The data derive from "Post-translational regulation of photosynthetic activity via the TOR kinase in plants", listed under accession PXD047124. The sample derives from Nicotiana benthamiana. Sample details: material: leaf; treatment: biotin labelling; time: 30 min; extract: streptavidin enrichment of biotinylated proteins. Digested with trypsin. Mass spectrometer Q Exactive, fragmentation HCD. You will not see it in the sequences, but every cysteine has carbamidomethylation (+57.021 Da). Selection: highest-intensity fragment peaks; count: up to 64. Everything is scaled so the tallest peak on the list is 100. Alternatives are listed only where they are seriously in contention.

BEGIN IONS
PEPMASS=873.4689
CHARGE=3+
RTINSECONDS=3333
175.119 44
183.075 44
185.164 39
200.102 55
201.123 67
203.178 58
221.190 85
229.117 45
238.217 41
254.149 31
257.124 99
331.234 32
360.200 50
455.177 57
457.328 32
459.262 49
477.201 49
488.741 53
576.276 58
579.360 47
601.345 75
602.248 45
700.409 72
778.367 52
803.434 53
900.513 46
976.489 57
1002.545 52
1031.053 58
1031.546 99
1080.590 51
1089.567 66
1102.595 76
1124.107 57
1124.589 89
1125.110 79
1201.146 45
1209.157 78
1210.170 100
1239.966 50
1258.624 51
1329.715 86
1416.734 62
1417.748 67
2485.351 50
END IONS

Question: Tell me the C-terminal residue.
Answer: Arginine, i.e. R.

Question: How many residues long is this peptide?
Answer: 26 residues long.

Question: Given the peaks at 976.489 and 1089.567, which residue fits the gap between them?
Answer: Subtraction gives 113.078, which matches the residue mass of leucine or isoleucine (L/I) (113.084).

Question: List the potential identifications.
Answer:
* LM[Oxidation]TDVPFGVLLSGGLDSSLVAAVANR - very high

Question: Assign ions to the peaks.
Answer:
mz,ion
175.119,y1
360.200,y3
459.262,y4
477.201,b4
576.276,b5
601.345,y6
700.409,y7
900.513,y9
976.489,b9
1089.567,b10
1102.595,y11
1329.715,y14
1416.734,y15
1417.748,y15 isotope

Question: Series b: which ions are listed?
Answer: b4, b5, b9 and b10.

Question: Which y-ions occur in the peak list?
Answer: y1, y3, y4, y6, y7, y9, y11, y14 and y15.